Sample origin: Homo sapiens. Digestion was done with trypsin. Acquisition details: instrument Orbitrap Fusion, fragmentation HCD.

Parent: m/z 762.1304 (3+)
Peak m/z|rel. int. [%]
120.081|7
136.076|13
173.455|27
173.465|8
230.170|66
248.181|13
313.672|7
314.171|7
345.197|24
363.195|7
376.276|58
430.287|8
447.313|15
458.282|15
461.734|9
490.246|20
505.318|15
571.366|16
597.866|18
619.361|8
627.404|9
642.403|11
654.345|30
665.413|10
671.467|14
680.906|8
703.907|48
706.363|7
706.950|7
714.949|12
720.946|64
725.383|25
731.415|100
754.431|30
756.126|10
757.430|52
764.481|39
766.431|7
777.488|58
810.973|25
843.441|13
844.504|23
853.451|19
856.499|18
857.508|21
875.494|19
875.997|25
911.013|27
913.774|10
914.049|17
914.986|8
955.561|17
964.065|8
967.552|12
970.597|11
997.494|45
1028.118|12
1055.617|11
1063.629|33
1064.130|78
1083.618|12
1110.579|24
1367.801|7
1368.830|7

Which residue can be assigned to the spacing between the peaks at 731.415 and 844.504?
They sit 113.089 apart, and that matches leucine or isoleucine (L/I) (residue mass 113.084).

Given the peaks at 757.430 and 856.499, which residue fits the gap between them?
The gap is 99.069, which matches valine (V), residue mass 99.068.

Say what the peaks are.
y4 731.415
whole tag 230.170
b9++ 720.946
b10++ 777.488
y1 376.276
b5 757.430
y9++ 764.481
b1 345.197
y5 844.504
y11++ 857.508
b6 856.499
b7 955.561
y12++ 914.049
b3 571.366
y2 505.318
b2 458.282
y8++ 714.949
b8 1083.618
y13++ 970.597
b4 642.403
y7++ 665.413
parent-H2O+++ 756.126
a2 430.287
internal DVV 314.171

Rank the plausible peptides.
1) [+229.1629]-DILADVVQK[+229.1629]LPEEK[+229.1629] - secure

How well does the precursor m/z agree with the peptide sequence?
Referenced to the computed m/z of 762.1292, the error is +1.5 ppm.

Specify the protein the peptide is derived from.
Aldehyde oxidase (AOX1, Q06278), residues 317 to 330.